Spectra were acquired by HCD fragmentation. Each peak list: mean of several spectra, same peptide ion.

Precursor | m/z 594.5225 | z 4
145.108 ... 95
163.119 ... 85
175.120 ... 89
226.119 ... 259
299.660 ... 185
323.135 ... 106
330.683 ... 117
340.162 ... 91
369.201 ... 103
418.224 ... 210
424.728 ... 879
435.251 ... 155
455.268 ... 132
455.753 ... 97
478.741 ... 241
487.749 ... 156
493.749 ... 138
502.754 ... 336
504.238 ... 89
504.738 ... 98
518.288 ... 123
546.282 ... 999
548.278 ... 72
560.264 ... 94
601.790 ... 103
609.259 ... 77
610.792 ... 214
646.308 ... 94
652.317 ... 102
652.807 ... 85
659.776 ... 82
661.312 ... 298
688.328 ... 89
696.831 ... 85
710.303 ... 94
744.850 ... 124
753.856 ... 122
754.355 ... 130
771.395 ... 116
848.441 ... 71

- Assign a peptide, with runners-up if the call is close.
  [iTRAQ4plex]-LC[Carbamidomethyl]QPQNATTDSS[Phospho]PPREHGR
How sure: 0.85
Other contenders: [iTRAQ4plex]-LC[Carbamidomethyl]QPQNATTDS[Phospho]SPPREHGR (confidence 0.10)
The doubt is over which residue is modified.

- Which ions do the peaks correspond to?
  145.108 is cleaved tag | 175.120 is y1+ | 226.119 is internal-QP | 340.162 is internal-PQN | 369.201 is y3+ | 418.224 is b2+ | 424.728 is y7++ | 502.754 is y9-H3PO4++ | 518.288 is a3+ | 546.282 is b3+ | 560.264 is y10-H3PO4++ | 609.259 is y10++ | 610.792 is y11-H3PO4++ | 659.776 is y11++ | 661.312 is y12-H3PO4++ | 696.831 is y13-H3PO4++ | 710.303 is y12++ | 753.856 is y14-H3PO4++ | 754.355 is b5-NH3+ | 771.395 is b5+ | 848.441 is y7+

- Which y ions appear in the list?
  y1, y3, y7, y10, y11 and y12.

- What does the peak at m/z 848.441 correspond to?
  It is y7+ at m/z 848.441: the last 7 residues (PPREHGR), charge 1+.

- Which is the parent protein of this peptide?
  RNA polymerase II elongation factor ELL (Ell, O08856), residues 289 to 307.